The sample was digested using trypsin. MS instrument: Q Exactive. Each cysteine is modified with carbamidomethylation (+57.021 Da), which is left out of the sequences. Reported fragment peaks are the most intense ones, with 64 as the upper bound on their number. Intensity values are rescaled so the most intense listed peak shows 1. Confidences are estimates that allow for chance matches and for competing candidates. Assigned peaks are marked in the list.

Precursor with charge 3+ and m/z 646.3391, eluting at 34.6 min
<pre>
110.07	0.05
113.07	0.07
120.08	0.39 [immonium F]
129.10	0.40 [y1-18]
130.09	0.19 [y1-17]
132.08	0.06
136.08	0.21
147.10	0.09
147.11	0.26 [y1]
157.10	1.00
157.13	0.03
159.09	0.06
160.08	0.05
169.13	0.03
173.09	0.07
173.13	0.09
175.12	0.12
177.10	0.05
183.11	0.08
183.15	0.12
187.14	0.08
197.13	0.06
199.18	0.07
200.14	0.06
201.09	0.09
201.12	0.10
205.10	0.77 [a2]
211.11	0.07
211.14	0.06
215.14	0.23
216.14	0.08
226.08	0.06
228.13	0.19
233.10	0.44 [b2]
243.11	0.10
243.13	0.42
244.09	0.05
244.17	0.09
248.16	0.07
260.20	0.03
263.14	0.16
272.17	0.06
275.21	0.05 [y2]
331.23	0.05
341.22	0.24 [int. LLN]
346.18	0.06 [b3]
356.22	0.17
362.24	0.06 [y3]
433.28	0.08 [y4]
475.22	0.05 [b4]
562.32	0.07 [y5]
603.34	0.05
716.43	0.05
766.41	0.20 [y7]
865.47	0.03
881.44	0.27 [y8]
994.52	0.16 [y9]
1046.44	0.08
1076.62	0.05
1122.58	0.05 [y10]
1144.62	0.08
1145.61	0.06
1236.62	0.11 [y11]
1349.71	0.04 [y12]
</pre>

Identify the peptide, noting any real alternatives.
TMLELLNQLDGFEASKK
Confidence: 99%

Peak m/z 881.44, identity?
m/z 881.44 = y8; the last 8 residues (DGFEASKK), charge 1+.

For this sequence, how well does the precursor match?
Since the calculated m/z is 646.3398, the error works out to -1.1 ppm.

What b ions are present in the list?
b2, b3 and b4.